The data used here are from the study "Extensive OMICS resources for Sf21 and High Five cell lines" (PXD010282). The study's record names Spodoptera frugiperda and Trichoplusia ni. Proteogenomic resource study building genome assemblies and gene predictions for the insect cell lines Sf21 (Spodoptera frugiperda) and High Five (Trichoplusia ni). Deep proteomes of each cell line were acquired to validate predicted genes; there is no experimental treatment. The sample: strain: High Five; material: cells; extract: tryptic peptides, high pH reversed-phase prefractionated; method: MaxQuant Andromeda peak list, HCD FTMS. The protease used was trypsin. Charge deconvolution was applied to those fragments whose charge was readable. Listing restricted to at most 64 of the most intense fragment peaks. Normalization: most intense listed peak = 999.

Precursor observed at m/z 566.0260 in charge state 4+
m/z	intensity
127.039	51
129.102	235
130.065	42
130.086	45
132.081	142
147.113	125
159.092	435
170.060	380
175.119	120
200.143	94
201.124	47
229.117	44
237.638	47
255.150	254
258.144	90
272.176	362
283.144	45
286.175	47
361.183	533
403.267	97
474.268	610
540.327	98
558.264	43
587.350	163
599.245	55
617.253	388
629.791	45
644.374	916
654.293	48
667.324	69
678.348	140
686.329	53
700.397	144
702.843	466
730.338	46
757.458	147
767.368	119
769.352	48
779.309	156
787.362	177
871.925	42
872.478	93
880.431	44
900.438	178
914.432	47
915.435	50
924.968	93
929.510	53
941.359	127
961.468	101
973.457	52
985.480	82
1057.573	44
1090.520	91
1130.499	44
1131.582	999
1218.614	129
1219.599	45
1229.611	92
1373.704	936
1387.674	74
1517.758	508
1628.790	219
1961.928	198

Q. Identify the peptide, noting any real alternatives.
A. WLDSNQLADKEEYEHKQK, probability 0.99

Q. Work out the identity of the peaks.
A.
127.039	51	none
129.102	235	y1-H2O
130.065	42	none
130.086	45	y1-NH3
132.081	142	none
147.113	125	y1
159.092	435	W immonium
170.060	380	none
175.119	120	none
200.143	94	none
201.124	47	none
229.117	44	none
237.638	47	none
255.150	254	none
258.144	90	y2-NH3
272.176	362	a2
283.144	45	none
286.175	47	none
361.183	533	none
403.267	97	y3
474.268	610	none
540.327	98	y4
558.264	43	none
587.350	163	none
599.245	55	b5-NH3
617.253	388	none
629.791	45	none
644.374	916	none
654.293	48	none
667.324	69	y10 2+
678.348	140	none
686.329	53	none
700.397	144	none
702.843	466	y11 2+
730.338	46	none
757.458	147	none
767.368	119	none
769.352	48	none
779.309	156	none
787.362	177	none
871.925	42	y14-NH3 2+
872.478	93	none
880.431	44	y14 2+
900.438	178	none
914.432	47	none
915.435	50	y15-NH3 2+
924.968	93	none
929.510	53	none
941.359	127	none
961.468	101	y7
973.457	52	none
985.480	82	none
1057.573	44	none
1090.520	91	y8
1130.499	44	none
1131.582	999	none
1218.614	129	y9
1219.599	45	none
1229.611	92	none
1373.704	936	none
1387.674	74	none
1517.758	508	y12
1628.790	219	y13-NH3
1961.928	198	y16